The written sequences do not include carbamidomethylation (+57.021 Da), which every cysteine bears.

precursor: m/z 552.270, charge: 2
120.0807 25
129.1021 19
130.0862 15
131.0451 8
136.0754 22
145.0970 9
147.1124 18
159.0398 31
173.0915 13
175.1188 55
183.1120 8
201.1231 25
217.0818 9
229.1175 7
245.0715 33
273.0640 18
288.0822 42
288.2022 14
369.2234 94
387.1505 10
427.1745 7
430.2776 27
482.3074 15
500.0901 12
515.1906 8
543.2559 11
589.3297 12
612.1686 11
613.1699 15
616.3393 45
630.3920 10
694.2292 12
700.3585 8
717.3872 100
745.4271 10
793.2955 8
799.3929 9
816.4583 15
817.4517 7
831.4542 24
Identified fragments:
175.1188 y1 +R
288.2022 y2 +L
430.2776 y4 +AA
616.3393 y6 +GE
717.3872 y7 +T
816.4583 y8 +V
159.0398 b1 +[Carbamyl]-D
288.0822 b2 +E
387.1505 b3 +V
700.3585 y7-NH3
131.0451 a1
183.1120 int VT-H2O
201.1231 int VT
229.1175 int EV
Possible sequences: {"[Carbamyl]-DEVTGEAALR": "near certain, 99%"}
Chemical formula: C44H74N14O19
Matched intensity: 47%
Bonds covered: 7 of 9
Protein match: Tether containing UBX domain for GLUT4 (ASPSCR1, Q9BZE9)
Protein positions: 143-152
Measured neutral mass: 1102.525 Da

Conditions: Sample organism: Homo sapiens. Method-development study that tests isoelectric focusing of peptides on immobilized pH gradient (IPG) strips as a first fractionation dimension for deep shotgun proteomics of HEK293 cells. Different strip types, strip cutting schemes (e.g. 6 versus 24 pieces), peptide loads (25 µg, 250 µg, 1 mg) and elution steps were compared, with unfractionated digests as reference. Proteolysis was carried out with trypsin. Fragmentation was carried out by HCD.